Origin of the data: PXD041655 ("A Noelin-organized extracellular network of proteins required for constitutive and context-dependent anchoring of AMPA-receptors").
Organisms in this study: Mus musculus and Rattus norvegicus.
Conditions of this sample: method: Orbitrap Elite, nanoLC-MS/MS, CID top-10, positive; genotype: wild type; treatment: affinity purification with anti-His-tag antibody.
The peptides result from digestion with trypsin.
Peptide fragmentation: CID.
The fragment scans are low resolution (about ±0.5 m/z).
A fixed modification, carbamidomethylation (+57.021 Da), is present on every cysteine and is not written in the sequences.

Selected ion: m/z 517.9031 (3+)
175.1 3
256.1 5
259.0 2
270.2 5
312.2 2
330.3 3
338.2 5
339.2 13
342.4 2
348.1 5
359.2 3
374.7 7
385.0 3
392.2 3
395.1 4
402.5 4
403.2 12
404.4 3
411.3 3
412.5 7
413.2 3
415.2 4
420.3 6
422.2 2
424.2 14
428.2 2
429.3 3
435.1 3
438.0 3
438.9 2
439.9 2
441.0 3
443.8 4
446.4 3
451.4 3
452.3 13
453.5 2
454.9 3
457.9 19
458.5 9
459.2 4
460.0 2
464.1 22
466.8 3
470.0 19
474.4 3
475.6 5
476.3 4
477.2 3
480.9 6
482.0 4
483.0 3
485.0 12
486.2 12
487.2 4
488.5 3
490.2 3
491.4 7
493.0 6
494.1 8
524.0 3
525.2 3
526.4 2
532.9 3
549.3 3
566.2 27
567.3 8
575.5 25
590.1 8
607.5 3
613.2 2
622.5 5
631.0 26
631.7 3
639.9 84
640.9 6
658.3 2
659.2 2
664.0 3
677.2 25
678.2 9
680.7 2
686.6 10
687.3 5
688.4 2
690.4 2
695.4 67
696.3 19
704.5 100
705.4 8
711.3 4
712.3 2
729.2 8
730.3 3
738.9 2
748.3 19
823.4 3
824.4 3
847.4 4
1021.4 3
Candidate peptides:
* GSEEKPTQENNYR 99%
Modified residues: none
Elemental formula: C63H98N20O26
Monoisotopic mass: 1550.6961 Da
Intensity explained: 47%
Bonds covered: 7 of 12
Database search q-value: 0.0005
Species: Mus musculus
Fragment ions:
- b4+, 403.2
- b4+ isotope, 404.4
- y3+, 452.3
- y3+ isotope, 453.5
- y11+++, 470.0
- b9-H2O++, 485.0
- y9++, 575.5
- y10-H2O++, 631.0
- y10++, 639.9
- y5+, 695.4
- y5+ isotope, 696.3
- y11++, 704.5
- y12++, 748.3
- y6+, 823.4